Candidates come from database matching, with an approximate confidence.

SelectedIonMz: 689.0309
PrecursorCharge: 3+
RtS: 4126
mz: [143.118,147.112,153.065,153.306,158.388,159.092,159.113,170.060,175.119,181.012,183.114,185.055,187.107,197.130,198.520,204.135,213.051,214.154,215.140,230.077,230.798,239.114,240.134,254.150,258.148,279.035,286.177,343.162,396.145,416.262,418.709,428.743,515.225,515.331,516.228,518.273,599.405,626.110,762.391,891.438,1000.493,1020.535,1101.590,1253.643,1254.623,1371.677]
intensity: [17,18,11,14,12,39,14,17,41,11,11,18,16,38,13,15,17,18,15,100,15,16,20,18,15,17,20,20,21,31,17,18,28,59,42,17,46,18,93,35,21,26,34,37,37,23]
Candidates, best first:
1. DNIASVVISFKEPFGTQGR: 90%
Error: +3.3 ppm | Cleavages seen: 7 of 18 | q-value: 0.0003 | Protein match: Glucose-6-phosphate 1-dehydrogenase (RRG08_021411, A0AAE1A654) | Organism: Elysia crispata | Measured neutral mass: 2064.071 Da
Interpreted peaks:
230.077  b2
762.391  y7
175.119  y1
1253.643  y11
891.438  y8
286.177  internal SVV
343.162  b3
240.134  internal ASV-H2O
518.273  y5
213.051  b2-NH3
258.148  internal ASV

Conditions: The sample was obtained from Elysia crispata. Mucus extracted in Tris/urea/SDS buffer, reduced, alkylated, acetone-precipitated; SDS-PAGE, in-gel trypsin digestion; nanoLC (EASY-Spray C18, 120 min gradient) on Q Exactive Orbitrap MS/MS. The sample: material: mucus; time: adult. The protease used was trypsin. Instrument = Q Exactive; fragmentation = HCD.